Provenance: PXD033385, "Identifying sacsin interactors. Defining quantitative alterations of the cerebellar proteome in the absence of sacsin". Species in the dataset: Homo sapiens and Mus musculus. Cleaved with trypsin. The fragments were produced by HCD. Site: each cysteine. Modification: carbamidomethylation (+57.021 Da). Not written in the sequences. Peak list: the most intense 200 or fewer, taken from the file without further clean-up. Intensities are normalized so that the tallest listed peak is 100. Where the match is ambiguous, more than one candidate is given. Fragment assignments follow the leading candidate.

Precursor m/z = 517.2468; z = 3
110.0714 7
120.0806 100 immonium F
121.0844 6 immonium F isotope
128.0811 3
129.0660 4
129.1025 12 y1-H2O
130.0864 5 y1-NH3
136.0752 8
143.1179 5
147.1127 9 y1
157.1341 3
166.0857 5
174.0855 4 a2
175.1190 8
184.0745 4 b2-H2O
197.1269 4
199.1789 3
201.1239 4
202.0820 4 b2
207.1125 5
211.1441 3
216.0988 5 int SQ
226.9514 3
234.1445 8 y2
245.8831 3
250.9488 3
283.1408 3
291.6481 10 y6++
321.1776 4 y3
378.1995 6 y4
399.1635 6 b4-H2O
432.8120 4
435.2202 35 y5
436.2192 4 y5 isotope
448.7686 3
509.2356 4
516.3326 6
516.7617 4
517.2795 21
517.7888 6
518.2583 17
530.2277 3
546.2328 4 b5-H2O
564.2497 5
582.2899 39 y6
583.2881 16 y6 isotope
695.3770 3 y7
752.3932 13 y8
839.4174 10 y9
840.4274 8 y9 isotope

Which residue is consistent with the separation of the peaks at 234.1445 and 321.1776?
The interval measures 87.0331 and matches serine (S), residue mass 87.0320.

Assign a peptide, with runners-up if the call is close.
NSQSFFSGLFGGSSK
Assignment confidence: 99%